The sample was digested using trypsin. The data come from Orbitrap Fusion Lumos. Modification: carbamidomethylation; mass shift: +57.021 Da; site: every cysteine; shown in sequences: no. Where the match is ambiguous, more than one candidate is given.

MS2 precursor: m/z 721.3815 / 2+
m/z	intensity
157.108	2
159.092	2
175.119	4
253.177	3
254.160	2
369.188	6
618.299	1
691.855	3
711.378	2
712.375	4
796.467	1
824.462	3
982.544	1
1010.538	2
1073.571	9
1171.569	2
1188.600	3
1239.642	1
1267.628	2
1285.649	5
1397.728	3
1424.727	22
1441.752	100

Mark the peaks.
y1-18 157.108
imm W 159.092
y1 175.119
b2 254.160
b3 369.188
y4 618.299
b6 711.378
parent-18^2 712.375
a7 796.467
b7 824.462
a8 982.544
b8 1010.538
y8 1073.571
y9-17 1171.569
y9 1188.600
y10 1285.649
parent 1441.752

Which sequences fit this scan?
RPDTLQLWQER
How sure: almost certain
Lower-ranked matches: none close

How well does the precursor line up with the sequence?
m/z (calc) = 721.3810; error = +0.8 ppm.

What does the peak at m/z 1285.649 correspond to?
m/z 1285.649 is due to y10, that is, the last 10 residues (PDTLQLWQER), charge 1+.

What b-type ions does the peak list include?
b2, b3, b6, b7 and b8.

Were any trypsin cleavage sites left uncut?
Missed sites: 0.